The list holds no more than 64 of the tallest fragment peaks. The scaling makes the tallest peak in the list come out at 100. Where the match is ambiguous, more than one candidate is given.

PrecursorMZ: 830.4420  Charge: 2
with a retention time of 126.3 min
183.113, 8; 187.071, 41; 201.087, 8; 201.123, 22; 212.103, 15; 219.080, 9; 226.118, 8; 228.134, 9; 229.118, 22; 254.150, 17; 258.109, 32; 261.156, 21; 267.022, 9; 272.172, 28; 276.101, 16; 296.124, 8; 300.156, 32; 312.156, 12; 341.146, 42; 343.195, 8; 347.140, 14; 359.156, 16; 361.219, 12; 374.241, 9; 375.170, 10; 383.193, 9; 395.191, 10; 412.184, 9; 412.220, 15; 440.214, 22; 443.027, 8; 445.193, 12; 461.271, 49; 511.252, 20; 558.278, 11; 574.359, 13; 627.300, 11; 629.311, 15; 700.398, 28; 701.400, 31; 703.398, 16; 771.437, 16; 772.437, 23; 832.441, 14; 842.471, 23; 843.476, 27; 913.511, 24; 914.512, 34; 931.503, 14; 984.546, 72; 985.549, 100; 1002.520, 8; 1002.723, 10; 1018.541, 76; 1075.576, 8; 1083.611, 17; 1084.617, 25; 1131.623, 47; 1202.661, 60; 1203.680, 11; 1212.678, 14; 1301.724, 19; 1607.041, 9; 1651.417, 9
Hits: {"GEATVAISVEEISLNK": 0.99}
Modifications: none | Backbone bonds with an ion: 13 of 15 | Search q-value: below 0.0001 | Protein: Large ribosomal subunit protein bL25 (rplY, Q8KCQ1) | Residues: 35-50 | Protein's organism: Chlorobaculum tepidum | Observed mass: 1658.869 Da | Order taken from the database: G1-E2, N15-K16
Peak assignments: b2 at 187.071; b3 at 258.109; y2 at 261.156; b4-H2O at 341.146; internal-ATVA at 343.195; b4 at 359.156; y3 at 374.241; b5-H2O at 440.214; internal-SVEE at 445.193; y4 at 461.271; b6-H2O at 511.252; y5 at 574.359; y6 at 703.398; y7 at 832.441; y8 at 931.503; y9 at 1018.541; y10 at 1131.623; y11 at 1202.661; y12 at 1301.724
Probably co-isolated: DLAM[Oxidation]QVAAAAPIEVSR, 2+, precursor 829.43. Ions: b2 at 229.118; b3 at 300.156; y3 at 361.219; y6 at 700.398; y7 at 771.437; y8 at 842.471; y9 at 913.511; y10 at 984.546; y11 at 1083.611

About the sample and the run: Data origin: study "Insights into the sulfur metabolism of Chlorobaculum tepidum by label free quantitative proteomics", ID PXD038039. Taxonomy: Chlorobaculum tepidum TLS. Recorded for this sample: material: whole cell lysate; time: 40 hours post incubation. The peptides result from digestion with trypsin. Fragmentation mode: HCD.